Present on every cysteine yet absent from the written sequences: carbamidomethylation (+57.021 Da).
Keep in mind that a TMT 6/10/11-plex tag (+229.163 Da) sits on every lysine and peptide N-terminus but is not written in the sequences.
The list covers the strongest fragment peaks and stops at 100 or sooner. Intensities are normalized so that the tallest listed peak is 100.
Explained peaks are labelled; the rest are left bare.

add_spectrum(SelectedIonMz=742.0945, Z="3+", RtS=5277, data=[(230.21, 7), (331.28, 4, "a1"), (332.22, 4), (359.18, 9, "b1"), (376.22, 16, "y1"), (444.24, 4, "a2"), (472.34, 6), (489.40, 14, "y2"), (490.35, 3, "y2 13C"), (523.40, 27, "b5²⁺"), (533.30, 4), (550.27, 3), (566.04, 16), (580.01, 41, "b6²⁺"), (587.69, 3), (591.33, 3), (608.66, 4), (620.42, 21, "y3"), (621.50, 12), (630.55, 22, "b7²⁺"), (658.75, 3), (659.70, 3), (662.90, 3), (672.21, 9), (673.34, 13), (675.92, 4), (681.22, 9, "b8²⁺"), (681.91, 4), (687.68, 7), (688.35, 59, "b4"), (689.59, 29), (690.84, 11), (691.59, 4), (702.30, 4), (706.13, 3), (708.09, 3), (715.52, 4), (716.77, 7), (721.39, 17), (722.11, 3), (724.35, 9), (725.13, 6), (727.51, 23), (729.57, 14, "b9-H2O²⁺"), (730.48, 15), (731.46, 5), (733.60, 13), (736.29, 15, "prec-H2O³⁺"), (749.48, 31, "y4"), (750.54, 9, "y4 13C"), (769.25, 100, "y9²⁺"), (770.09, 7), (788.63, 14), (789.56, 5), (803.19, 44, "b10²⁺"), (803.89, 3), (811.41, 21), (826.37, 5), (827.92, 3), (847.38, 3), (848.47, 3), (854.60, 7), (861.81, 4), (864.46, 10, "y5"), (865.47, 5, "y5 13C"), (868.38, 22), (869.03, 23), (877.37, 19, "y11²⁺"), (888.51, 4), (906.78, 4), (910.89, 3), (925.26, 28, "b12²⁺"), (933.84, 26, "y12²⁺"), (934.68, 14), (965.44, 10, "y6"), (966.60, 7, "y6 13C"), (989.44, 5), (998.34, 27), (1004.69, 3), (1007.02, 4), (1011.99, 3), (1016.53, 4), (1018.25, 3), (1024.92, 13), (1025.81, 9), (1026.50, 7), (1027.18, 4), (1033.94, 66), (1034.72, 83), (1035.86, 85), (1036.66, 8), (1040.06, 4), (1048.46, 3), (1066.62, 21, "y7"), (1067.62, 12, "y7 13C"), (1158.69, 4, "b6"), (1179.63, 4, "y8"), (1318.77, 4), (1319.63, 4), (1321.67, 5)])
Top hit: EITDKITTDEMIK
Assignment confidence: confident
Molecular formula: C89[13C]12H173N18[15N]3O31S | Calculated mass: 2223.2641 Da | Share of listed intensity explained: 44% | Bonds covered: 11 of 12 | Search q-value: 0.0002 | Organism: Homo sapiens | Observed mass: 2223.262 Da | Order taken from the database: T3-D4

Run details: Organism(s): Homo sapiens. Recorded for this sample: fraction: 2. The protease here was trypsin. Instrument used: Orbitrap Fusion Lumos. Fragmentation used: CID. MS2 resolution: low (0.5 m/z tolerance).